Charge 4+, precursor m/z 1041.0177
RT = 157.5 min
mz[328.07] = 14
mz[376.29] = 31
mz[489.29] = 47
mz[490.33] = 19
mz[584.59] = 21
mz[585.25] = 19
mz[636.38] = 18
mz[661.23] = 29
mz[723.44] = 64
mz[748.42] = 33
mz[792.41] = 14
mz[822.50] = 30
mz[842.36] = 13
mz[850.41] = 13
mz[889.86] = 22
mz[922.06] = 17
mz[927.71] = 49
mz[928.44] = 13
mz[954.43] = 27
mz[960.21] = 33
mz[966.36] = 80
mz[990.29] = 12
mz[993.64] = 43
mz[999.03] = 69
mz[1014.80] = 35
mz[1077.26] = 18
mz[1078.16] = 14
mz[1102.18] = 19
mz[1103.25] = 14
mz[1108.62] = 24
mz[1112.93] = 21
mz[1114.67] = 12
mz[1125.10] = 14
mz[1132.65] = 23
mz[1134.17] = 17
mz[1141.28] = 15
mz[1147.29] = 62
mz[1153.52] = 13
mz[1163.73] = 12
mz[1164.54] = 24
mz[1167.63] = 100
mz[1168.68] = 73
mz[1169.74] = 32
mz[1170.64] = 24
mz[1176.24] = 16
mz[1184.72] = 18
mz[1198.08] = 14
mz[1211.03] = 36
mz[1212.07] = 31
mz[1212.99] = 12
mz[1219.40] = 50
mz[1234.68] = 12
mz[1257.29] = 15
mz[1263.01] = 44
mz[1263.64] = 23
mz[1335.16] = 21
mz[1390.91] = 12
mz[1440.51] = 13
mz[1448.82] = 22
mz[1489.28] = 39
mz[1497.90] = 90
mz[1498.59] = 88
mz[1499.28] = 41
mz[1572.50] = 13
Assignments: 376.29 is y1, 489.29 is y2, 490.33 is y2 13C, 584.59 is y8(2+), 636.38 is y3, 723.44 is y4, 748.42 is b5, 822.50 is y5, 1077.26 is b16(2+), 1125.10 is b17-H2O(2+), 1134.17 is b17(2+), 1167.63 is y8, 1168.68 is y8 13C, 1184.72 is b18(2+), 1211.03 is b19-H2O(2+), 1390.91 is b22(2+), 1497.90 is b24(2+)
Peptide call: [+229.1629]-AQDGFTQWC[+47.9847]EQM[+15.9949]LHALNTANNLDVPTFVSFLK[+229.1629] [speculative, 35%]
Neutral mass: 4160.042 Da

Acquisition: Derived from Homo sapiens. Recorded for this sample: fraction: 18. The proteins were cleaved with trypsin. How were the spectra acquired? On Orbitrap Fusion Lumos, using CID. Fragment masses are of low resolution, good to about 0.5 m/z.